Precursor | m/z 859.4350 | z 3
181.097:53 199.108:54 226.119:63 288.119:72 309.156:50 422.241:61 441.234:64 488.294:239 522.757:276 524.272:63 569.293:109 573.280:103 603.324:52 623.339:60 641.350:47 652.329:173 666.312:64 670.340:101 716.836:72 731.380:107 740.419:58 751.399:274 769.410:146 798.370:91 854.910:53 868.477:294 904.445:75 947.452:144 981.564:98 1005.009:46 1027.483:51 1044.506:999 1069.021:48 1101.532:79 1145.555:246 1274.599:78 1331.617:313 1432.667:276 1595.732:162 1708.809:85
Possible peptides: {"[Carbamidomethyl]-APTIETVVLYTGETPSEQDQGKR": 0.75}
Observed mass: 2575.283 Da
Peak assignments:
181.097 53 internal PT-H2O
199.108 54 internal PT
226.119 63 b2
288.119 72 internal TGE
309.156 50 b3-H2O
422.241 61 b4-H2O
441.234 64 internal PTIE
488.294 239 y4
522.757 276 y9^2
524.272 63 ?
569.293 109 b5
573.280 103 y10^2
603.324 52 y5
623.339 60 ?
641.350 47 internal PTIETV
652.329 173 b6-H2O
666.312 64 y12^2
670.340 101 b6
716.836 72 y13^2
731.380 107 y6
740.419 58 ?
751.399 274 b7-H2O
769.410 146 b7
798.370 91 y14^2
854.910 53 y15^2
868.477 294 b8
904.445 75 y16^2
947.452 144 y8
981.564 98 b9
1005.009 46 ?
1027.483 51 y9-NH3
1044.506 999 y9
1069.021 48 y19^2
1101.532 79 ?
1145.555 246 y10
1274.599 78 y11
1331.617 313 y12
1432.667 276 y13
1595.732 162 y14
1708.809 85 y15

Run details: Species sampled: Homo sapiens. The sample: strain: HEK293T; material: cells; treatment: paclitaxel (mitotic arrest); time: mitosis; medium: DMEM with 10% fetal bovine serum; extract: anti-FLAG immunoprecipitation, in-gel digest. Enzymatic digestion was performed using trypsin. Spectra were recorded on Q Exactive HF using HCD fragmentation.